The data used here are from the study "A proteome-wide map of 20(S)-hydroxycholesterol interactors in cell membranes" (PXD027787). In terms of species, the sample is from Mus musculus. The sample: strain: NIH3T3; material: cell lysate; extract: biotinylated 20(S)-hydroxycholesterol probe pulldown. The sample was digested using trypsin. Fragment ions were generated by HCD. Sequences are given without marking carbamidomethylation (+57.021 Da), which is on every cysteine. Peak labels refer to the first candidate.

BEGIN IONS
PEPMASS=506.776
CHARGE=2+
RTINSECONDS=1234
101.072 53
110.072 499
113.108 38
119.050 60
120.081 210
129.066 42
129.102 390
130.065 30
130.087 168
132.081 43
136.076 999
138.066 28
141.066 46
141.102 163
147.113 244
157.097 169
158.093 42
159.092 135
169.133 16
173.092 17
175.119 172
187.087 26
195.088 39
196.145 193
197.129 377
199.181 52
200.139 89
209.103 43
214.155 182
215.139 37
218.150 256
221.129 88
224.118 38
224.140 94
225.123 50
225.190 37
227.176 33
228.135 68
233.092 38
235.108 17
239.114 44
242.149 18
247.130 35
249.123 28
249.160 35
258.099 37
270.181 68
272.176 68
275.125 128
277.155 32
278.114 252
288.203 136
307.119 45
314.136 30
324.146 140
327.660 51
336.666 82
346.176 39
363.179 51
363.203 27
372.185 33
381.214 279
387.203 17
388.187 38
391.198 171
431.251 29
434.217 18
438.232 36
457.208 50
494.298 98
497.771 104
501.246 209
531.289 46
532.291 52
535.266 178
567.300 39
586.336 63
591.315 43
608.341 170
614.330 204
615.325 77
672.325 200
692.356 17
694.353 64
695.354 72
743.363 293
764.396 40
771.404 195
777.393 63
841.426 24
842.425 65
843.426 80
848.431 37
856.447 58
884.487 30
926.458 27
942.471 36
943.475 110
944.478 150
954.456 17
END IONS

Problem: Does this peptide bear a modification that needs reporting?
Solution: The answer is no.

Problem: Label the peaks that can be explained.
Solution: y1 +K = 147.113, y2 +A = 218.150, y3 +Y = 381.214, y4 +I = 494.298, y5 +N = 608.341, y6 +Y = 771.404, y7 +L = 884.487, b2 +QL = 242.149, y1-H2O = 129.102, y1-NH3 = 130.087, y2-H2O = 200.139, y3-H2O = 363.203, y5-NH3 = 591.315, b2-H2O = 224.140, b2-NH3 = 225.123, b3-H2O = 387.203, b3-NH3 = 388.187, b4-H2O = 501.246, b5-H2O = 614.330, b6-H2O = 777.393, b7-H2O = 848.431, a1 = 101.072, a2 = 214.155, precursor-H2O++ = 497.771, int. LYN = 391.198, imm(Y) = 136.076

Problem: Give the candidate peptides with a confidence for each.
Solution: QLYNIYAK
Confidence: almost certain
Close rivals: n/a

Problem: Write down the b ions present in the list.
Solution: b2.

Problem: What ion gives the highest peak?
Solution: At m/z 136.076: imm(Y), corresponding to the immonium ion of tyrosine.

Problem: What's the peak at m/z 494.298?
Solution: That's y4 at m/z 494.298, in other words the last 4 residues (IYAK), charge 1+.

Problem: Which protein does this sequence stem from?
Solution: ATP-dependent Clp protease proteolytic subunit, mitochondrial (Clpp, O88696), residues 200 to 207.